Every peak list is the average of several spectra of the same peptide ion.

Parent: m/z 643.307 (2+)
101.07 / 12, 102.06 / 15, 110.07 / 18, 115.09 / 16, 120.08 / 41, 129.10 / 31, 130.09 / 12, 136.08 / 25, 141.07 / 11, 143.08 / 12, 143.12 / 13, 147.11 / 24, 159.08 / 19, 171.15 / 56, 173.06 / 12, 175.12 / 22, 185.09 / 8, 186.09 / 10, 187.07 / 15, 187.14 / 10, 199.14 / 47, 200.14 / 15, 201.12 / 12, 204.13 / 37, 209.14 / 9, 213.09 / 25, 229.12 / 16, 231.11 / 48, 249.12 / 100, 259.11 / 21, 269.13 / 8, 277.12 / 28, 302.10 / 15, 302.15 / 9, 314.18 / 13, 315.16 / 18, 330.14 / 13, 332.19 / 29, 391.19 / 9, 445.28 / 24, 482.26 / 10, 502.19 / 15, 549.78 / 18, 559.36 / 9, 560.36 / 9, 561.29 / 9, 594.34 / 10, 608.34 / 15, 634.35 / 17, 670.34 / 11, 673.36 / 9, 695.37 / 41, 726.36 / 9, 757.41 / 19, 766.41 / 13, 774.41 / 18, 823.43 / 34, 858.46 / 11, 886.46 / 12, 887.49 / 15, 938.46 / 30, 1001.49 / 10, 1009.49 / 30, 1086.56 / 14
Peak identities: 147.11 = y1, 204.13 = y2, 332.19 = y3, 445.28 = y4, 608.34 = y5, 695.37 = y6, 766.41 = y7, 823.43 = y8, 938.46 = y9, 1009.49 = y10, 277.12 = b2, 129.10 = y1-H2O, 130.09 = y1-NH3, 314.18 = y3-H2O, 315.16 = y3-NH3, 259.11 = b2-H2O, 502.19 = b5-H2O, 102.06 = a1, 249.12 = a2, 141.07 = internal-AS-H2O, 159.08 = internal-AS, 173.06 = internal-DG, 186.09 = internal-QG, 187.07 = internal-AD, 101.07 = immonium Q, 120.08 = immonium F, 136.08 = immonium Y
Sequence: EFADGASYLQGK [99%]
Formula: C57H84N14O20; Monoisotopic mass: 1284.5986 Da; Bond coverage: 10 of 11

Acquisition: The material is from Escherichia coli. Fragmented using HCD.